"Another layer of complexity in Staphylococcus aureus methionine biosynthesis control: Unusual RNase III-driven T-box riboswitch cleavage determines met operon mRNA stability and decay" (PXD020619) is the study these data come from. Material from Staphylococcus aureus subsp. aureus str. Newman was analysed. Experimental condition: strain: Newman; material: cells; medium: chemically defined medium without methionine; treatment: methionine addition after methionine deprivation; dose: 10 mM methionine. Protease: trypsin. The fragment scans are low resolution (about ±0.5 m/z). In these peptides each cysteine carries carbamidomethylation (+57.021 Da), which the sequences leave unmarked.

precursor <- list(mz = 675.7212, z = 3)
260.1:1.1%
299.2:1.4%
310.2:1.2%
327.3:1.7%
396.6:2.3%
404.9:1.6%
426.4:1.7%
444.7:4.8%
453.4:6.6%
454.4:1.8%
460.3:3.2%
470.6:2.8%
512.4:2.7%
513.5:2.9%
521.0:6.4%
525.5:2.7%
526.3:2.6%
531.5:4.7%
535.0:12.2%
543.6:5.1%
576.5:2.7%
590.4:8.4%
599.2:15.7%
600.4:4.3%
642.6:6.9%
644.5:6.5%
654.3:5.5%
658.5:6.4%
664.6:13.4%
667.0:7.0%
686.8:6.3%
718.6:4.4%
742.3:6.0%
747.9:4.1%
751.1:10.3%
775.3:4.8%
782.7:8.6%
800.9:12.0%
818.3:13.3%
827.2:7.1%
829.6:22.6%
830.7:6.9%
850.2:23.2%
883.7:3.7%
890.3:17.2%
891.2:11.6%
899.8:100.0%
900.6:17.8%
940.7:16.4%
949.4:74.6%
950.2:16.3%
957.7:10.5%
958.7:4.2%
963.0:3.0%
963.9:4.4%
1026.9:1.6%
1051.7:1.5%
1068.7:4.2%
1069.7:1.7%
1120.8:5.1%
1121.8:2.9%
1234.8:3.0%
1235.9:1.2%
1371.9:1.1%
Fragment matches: 460.3 is y(4) | 531.5 is y(5) | 644.5 is y(6) | 829.6 is y(8) | 957.7 is y(9) | 1120.8 is y(10) | 1234.8 is y(11) | 1371.9 is y(12) | 686.8 is y(12)++ | 751.1 is y(13)++ | 800.9 is y(14)++ | 850.2 is y(15)++ | 899.8 is y(16)++ | 949.4 is y(17)++ | 327.3 is b(3) | 426.4 is b(4) | 525.5 is b(5) | 654.3 is b(6) | 453.4 is b(8)++ | 1068.7 is b(9) | 535.0 is b(9)++ | 599.2 is b(10)++ | 827.2 is b(15)++ | 883.7 is b(16)++ | 513.5 is y(5)-H2O | 818.3 is b(15)-H2O++ | 830.7 is y(8) isotope | 958.7 is y(9) isotope | 1069.7 is b(9) isotope | 1121.8 is y(10) isotope | 1235.9 is y(11) isotope
Assignment: KVVVVEHNYQGQLASIIK
Match probability: 99%
Formula: C92H153N25O26
Mass error: -0.0 ppm
Cleavages seen: 15 of 17